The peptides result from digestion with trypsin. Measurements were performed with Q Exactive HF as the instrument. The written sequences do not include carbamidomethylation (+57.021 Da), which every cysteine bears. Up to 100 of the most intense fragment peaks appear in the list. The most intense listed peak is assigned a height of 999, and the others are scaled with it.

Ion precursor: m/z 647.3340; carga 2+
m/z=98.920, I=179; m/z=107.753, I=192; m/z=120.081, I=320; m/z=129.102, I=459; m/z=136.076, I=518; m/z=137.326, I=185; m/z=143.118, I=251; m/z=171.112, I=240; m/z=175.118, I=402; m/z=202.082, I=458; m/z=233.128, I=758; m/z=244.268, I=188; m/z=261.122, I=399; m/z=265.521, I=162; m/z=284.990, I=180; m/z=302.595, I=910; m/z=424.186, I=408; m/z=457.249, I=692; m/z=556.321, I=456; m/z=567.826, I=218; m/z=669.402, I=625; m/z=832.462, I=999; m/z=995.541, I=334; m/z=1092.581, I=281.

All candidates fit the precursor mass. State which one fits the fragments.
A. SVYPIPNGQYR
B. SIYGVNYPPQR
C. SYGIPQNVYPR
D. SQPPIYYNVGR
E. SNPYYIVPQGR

Best fit: E
The number of matched b and y ions is 1 for A, 1 for B, 1 for C, 1 for D and 7 for E.

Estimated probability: 99%
Peak annotations: 175.118 y1, 457.249 y4, 556.321 y5, 669.402 y6, 832.462 y7, 1092.581 y9, 202.082 b2, 233.128 internal PY-CO, 261.122 internal PY, 424.186 internal PYY, 136.076 Imm-Y